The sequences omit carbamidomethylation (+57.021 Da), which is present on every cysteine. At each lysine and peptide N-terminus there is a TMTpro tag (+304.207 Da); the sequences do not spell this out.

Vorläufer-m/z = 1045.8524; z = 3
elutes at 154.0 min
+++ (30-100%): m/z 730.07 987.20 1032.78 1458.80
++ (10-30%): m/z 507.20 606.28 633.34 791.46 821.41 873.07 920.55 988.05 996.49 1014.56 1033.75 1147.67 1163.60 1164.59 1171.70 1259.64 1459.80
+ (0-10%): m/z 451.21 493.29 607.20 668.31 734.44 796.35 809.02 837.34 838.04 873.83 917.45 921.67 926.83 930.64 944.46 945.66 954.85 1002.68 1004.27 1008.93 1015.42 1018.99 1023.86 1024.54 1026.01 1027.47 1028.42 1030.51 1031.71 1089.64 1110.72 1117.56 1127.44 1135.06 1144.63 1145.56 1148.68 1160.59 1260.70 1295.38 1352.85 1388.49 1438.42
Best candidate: GDSAGEPLEVDLEGADIPYEDIIATEI
Reliability: tentative
Runners-up: none
Peaks accounted for: 1163.60 -> y10 | 821.41 -> b6 | 1031.71 -> b8 | 1160.59 -> b9 | 1259.64 -> b10 | 809.02 -> b13++ | 837.34 -> b14++ | 873.07 -> b15++ | 930.64 -> b16++ | 987.20 -> b17++ | 1438.42 -> b25++ | 1145.56 -> y10-H2O | 1164.59 -> y10 iso1 | 1260.70 -> b10 iso1

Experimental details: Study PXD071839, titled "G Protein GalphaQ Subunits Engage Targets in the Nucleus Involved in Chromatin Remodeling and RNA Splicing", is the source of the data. The analysed material came from Homo sapiens. Recorded for this sample: strain: HEK293A; material: cells; extract: streptavidin pulldown of biotinylated proteins; multiplexed conditions: Galphaq(Q209L)-TurboID, Galphaq(wild type)-TurboID, TurboID-CaaX control. Cleavage enzyme: trypsin. Data were collected with CID fragmentation on Orbitrap Fusion. Fragment masses are of low resolution, good to about 0.5 m/z.